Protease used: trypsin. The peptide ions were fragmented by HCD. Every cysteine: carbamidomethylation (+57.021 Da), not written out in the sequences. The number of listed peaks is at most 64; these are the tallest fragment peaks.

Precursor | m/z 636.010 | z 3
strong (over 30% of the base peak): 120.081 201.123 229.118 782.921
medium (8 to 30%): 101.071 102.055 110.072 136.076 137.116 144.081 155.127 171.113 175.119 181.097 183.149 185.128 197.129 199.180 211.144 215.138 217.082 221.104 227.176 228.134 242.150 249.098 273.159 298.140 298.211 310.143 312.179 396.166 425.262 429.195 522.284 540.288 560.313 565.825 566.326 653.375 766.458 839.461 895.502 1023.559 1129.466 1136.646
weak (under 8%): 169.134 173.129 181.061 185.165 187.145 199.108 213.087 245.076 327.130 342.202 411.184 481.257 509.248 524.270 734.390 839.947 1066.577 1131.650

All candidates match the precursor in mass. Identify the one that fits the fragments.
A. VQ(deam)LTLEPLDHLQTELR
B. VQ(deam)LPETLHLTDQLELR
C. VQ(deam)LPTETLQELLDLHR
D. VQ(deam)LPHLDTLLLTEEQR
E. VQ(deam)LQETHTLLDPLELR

C fits best. Ion types: b and y; matched: 6 for A, 6 for B, 14 for C, 8 for D and 5 for E.

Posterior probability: 90%
Identified fragments: {"y1": 175.119, "y2": 312.179, "y3": 425.262, "y4": 540.288, "y5": 653.375, "y6": 766.458, "y7": 895.502, "y8": 1023.559, "y9": 1136.646, "y12²⁺": 734.390, "y13²⁺": 782.921, "y13³⁺": 522.284, "y14²⁺": 839.461, "b2": 229.118, "b3": 342.202, "y9-NH3²⁺": 560.313, "a2": 201.123, "internal PT-CO": 171.113, "internal PT-H2O": 181.097, "internal LP-CO": 183.149, "internal TL-CO": 187.145, "internal TL-H2O": 197.129, "internal PT": 199.108, "internal LL-CO": 199.180, "internal LP": 211.144, "internal TL": 215.138, "internal LL": 227.176, "internal LQ": 242.150, "internal PTET": 429.195, "Q immonium": 101.071, "E immonium": 102.055, "H immonium": 110.072}